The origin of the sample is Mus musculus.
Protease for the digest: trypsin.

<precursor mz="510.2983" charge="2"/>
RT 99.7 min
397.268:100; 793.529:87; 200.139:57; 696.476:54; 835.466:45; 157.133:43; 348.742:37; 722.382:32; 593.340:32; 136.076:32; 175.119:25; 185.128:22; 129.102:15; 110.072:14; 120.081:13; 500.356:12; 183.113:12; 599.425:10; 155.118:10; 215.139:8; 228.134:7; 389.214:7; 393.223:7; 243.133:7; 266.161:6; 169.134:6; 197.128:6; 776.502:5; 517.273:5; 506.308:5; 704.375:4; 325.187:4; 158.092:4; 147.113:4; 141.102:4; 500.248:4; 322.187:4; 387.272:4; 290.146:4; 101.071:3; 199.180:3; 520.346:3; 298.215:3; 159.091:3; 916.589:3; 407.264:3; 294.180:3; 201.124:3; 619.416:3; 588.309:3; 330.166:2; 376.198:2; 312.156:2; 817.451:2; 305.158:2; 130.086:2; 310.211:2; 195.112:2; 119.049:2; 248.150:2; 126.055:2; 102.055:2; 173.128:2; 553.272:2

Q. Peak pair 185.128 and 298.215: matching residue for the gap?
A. The spacing comes out at 113.087. That corresponds to leucine or isoleucine (L/I), residue mass 113.084.

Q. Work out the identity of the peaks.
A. y7 = 835.466, a2 = 157.133, y6 = 722.382, y5 = 593.340, y1 = 175.119, b2 = 185.128, imm. F = 120.081, y3 = 393.223, y4 = 506.308, y6-H2O = 704.375, y1-NH3 = 158.092, y2 = 322.187, b3 = 298.215, LES internal = 330.166, y3-NH3 = 376.198, LES-H2O internal = 312.156, y7-H2O = 817.451, y2-NH3 = 305.158, imm. E = 102.055

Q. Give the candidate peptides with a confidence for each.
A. AILESIAFR
Conf.: almost certain
Probable co-eluting peptide: NLPPVLLVR (2+, m/z 510.83): b2 = 228.134, b3 = 325.187, y3 = 387.272, y4 = 500.356, y5 = 599.425, y6 = 696.476, y7 = 793.529